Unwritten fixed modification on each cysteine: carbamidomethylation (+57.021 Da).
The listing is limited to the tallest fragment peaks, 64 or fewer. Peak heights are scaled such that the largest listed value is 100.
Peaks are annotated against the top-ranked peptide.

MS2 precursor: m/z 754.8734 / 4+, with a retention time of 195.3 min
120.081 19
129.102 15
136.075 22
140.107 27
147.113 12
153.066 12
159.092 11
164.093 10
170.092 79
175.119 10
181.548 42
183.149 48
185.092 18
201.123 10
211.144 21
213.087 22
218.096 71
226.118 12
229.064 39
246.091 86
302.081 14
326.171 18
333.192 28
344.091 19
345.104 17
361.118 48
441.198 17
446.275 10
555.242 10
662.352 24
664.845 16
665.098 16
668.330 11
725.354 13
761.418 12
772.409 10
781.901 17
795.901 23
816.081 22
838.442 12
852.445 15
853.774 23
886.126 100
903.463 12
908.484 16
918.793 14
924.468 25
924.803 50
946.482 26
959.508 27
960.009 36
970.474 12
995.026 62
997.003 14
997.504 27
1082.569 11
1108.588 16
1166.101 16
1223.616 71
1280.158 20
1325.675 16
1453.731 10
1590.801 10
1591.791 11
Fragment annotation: y1 +K 147.113 | y2 +W 333.192 | y3 +L 446.275 | y5 +SE 662.352 | y6 +V 761.418 | y7 +F 908.484 | y11 1325.675 | y12 +Q 1453.731 | y13 +H 1590.801 | y13(2+) 795.901 | y14(2+) +L 852.445 | y16(2+) +TL 959.508 | y17(2+) +A 995.026 | y19(2+) +NI 1108.588 | y20(2+) +D 1166.101 | y21(2+) +N[Deamidated] 1223.616 | y21(3+) 816.081 | y22(2+) +L 1280.158 | y22(3+) 853.774 | y23(3+) +P 886.126 | y23(4+) 664.845 | y24(3+) +D 924.468 | b2 +NM 246.091 | b3 +D 361.118 | y1-18 129.102 | b2-17 229.064 | b3-17 344.091 | a2 218.096 | int(PL-28) 183.149 | int(DP-28) 185.092 | int(PL) 211.144 | int(DP) 213.087 | int(DPL) 326.171 | int(N[Deamidated]DN) 345.104 | int(DPLN[Deamidated]) 441.198 | int(PLN[Deamidated]DN) 555.242 | int(PLN[Deamidated]DNI) 668.330 | Imm-F 120.081 | Imm-W 159.092 | y23(4+) iso1 665.098 | y24(3+) iso1 924.803 | y16(2+) iso1 960.009 | y13 iso1 1591.791
Peptide candidates:
* NMDPLN[Deamidated]DNIATLLHQSSDKFVSELWK: very likely, 95%
Modified residues: deamidation on N6; Chemical formula: C133H206N34O44S; Error: -0.1 ppm; Intensity explained: 74%; Neutral mass: 3015.464 Da; Residues the ladder does not order: N1-M2, N8-I9, T11-L12, S16-K19, S22-E23

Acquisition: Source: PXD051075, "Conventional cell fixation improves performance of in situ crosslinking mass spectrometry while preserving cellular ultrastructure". Organisms in this study: Escherichia coli and Homo sapiens. The sample: strain: A549; material: cells; treatment: 4% formaldehyde fixation; dose: 1 mM labeling reagent; time: 30 min labeling; medium: Ham's F-12K with 10% FBS. The sample was digested using trypsin. Measured on Orbitrap Eclipse (HCD).